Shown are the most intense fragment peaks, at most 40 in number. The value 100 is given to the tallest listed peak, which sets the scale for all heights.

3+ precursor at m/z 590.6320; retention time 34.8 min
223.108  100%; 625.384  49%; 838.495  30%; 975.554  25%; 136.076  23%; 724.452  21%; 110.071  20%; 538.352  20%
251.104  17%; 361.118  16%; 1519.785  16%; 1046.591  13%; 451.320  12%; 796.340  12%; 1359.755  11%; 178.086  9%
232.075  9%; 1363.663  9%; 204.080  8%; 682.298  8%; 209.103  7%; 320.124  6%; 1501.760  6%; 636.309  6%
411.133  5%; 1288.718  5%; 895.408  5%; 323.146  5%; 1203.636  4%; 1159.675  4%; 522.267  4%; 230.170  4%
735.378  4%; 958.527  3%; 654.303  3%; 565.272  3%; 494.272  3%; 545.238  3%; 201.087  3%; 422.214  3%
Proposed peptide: SYC(cam)AEIAHNVSSK(tmtpro) - 0.99
Chemical formula: C69[13C]7H121N19[15N]2O25S
Monoisotopic mass: 1768.8739 Da
Cleavages seen: 11 of 12
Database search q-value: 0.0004
Precursor neutral mass: 1768.874 Da
Labelled peaks:
223.108  100% = a2; 625.384  49% = y3; 838.495  30% = y5; 975.554  25% = y6; 136.076  23% = immonium Y; 724.452  21% = y4; 110.071  20% = immonium H; 538.352  20% = y2
251.104  17% = b2; 361.118  16% = int. C(cam)AE; 1519.785  16% = y11; 1046.591  13% = y7; 451.320  12% = y1; 796.340  12% = ?; 1359.755  11% = y10; 178.086  9% = ?
232.075  9% = int. C(cam)A; 1363.663  9% = ?; 204.080  8% = int. C(cam)A-CO; 682.298  8% = ?; 209.103  7% = int. AH; 320.124  6% = ?; 1501.760  6% = ?; 636.309  6% = ?
411.133  5% = b3; 1288.718  5% = y9; 895.408  5% = ?; 323.146  5% = int. AHN; 1203.636  4% = ?; 1159.675  4% = y8; 522.267  4% = ?; 230.170  4% = ?
735.378  4% = ?; 958.527  3% = y6-NH3; 654.303  3% = ?; 565.272  3% = ?; 494.272  3% = ?; 545.238  3% = ?; 201.087  3% = int. AE; 422.214  3% = int. AHNV

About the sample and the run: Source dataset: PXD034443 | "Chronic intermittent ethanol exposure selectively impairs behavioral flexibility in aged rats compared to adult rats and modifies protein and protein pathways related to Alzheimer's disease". Source organism: Rattus norvegicus. Experimental condition: material: hippocampus; time: young adult (8 weeks old at start); tmt mix: ethanol gavage and water gavage rats; fraction: 15. The digestion used trypsin. The mass spectrometer used for acquisition was Q Exactive HF.